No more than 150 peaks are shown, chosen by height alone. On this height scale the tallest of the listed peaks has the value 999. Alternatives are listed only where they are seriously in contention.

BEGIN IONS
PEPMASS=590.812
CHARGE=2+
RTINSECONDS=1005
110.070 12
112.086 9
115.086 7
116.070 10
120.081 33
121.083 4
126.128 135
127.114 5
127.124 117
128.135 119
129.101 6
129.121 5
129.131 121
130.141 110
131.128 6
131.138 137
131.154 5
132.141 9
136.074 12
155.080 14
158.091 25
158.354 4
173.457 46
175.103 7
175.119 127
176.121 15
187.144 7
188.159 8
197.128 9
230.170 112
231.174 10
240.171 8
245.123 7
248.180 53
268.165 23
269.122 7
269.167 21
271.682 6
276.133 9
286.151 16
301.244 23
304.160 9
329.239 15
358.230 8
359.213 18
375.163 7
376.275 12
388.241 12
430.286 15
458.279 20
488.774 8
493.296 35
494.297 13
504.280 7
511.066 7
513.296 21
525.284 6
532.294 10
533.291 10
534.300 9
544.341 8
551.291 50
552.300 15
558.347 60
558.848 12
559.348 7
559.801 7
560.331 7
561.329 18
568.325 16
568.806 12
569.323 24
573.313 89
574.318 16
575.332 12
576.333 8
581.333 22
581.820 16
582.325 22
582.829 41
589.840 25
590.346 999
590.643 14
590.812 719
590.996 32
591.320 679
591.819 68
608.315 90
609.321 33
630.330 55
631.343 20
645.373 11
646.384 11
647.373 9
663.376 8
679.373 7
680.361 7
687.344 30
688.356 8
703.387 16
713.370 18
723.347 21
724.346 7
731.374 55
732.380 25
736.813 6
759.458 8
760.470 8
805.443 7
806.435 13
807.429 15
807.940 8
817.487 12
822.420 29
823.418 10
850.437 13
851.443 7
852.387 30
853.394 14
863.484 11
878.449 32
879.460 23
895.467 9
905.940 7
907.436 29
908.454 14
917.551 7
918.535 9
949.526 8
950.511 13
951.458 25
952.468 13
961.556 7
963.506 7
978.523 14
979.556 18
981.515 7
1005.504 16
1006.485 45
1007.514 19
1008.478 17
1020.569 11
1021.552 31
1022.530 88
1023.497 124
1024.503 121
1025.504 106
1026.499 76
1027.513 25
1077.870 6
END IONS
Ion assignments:
175.119  y1 +R
551.291  y4 +TFQ
608.315  y5 +G
723.347  y6 +D
852.387  y7 +E
329.239  b1 +(tmt)-V
458.279  b2 +E
573.313  b3 +D
630.330  b4 +G
731.374  b5 +T
878.449  b6 +F
1006.485  b7 +Q
158.091  y1-NH3
286.151  y2-NH3
533.291  y4-H2O
713.370  b5-H2O
301.244  a1
430.286  a2
703.387  a5
590.812  precursor²⁺
112.086  immonium R-NH3
120.081  immonium F
230.170  cleaved tag
126.128  reporter ion
127.124  reporter ion
128.135  reporter ion
129.131  reporter ion
130.141  reporter ion
131.138  reporter ion
121.083  immonium F isotope
132.141  reporter ion isotope
176.121  y1 isotope
231.174  cleaved tag isotope
574.318  b3 isotope
609.321  y5 isotope
724.346  y6 isotope
732.380  b5 isotope
853.394  y7 isotope
879.460  b6 isotope
Assignment: (tmt)-VEDGTFQR (secure, 99%)
Mods: a TMT 6/10/11-plex tag on the N-terminus
Formula: C48[13C]4H82N13[15N]O17
Calculated monoisotopic mass: 1179.6087 Da
Backbone bonds with an ion: 7 of 7

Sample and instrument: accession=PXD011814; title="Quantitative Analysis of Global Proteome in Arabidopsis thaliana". Sampled organism(s): Arabidopsis thaliana. Liquid nitrogen grinding, urea lysis, TCA precipitation, trypsin digestion, TMT 6-plex labelling, high pH RP-HPLC into 18 fractions, nanoLC-MS/MS on Q Exactive with EASY-nLC 1000. Conditions of this sample: material: seedling. Cleaved with trypsin. Spectra were acquired by HCD fragmentation; the instrument was Q Exactive.